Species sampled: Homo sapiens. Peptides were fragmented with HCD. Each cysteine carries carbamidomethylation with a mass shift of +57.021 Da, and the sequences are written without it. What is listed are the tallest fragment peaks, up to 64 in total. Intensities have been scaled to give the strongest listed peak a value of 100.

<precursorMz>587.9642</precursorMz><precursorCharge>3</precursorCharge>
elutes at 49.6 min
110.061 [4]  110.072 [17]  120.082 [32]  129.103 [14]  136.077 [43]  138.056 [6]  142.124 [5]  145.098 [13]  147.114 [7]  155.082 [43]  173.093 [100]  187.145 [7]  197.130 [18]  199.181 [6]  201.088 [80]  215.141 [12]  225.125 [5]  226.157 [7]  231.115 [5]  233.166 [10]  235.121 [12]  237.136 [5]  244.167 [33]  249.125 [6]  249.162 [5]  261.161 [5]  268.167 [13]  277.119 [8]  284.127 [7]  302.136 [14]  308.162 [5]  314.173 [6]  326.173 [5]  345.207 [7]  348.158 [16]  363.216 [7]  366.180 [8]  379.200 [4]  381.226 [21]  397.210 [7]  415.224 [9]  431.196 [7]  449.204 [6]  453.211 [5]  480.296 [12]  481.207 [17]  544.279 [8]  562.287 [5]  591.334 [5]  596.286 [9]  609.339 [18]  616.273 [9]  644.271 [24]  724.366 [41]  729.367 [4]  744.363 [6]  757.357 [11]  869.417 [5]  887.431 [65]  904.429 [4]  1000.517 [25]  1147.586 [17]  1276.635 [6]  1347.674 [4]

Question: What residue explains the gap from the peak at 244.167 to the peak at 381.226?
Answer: A residue mass of 137.059, that of histidine (H), matches the observed gap of 137.059.

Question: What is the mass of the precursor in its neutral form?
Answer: 1760.871 Da, calculated as (m/z − 1.00728) × 3.

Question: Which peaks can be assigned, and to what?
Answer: 110.072 immonium H; 120.082 immonium F; 129.103 y1-H2O; 136.077 immonium Y; 147.114 y1; 173.093 a2; 187.145 internal LT-CO; 197.130 internal LT-H2O; 201.088 b2; 215.141 internal LT; 226.157 y2-H2O; 233.166 internal FL-CO; 235.121 internal HP; 237.136 internal VH; 244.167 y2; 249.125 internal EF-CO; 261.161 internal FL; 277.119 internal EF; 284.127 internal TAE-H2O; 302.136 internal TAE; 314.173 b3; 348.158 internal AEF; 363.216 y3-H2O; 366.180 internal EVH; 381.226 y3; 397.210 b4-H2O; 415.224 b4; 449.204 internal TAEF; 480.296 y4; 481.207 internal DEVH; 591.334 y5-H2O; 609.339 y5; 724.366 y6; 744.363 b7-H2O; 869.417 y7-H2O; 887.431 y7; 1000.517 y8; 1147.586 y9; 1276.635 y10; 1347.674 y11

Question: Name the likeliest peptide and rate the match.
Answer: AELTAEFLYDEVHPK
P(correct): 99%

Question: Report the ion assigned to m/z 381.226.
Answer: That's y3 at m/z 381.226, in other words the last 3 residues (HPK), charge 1+.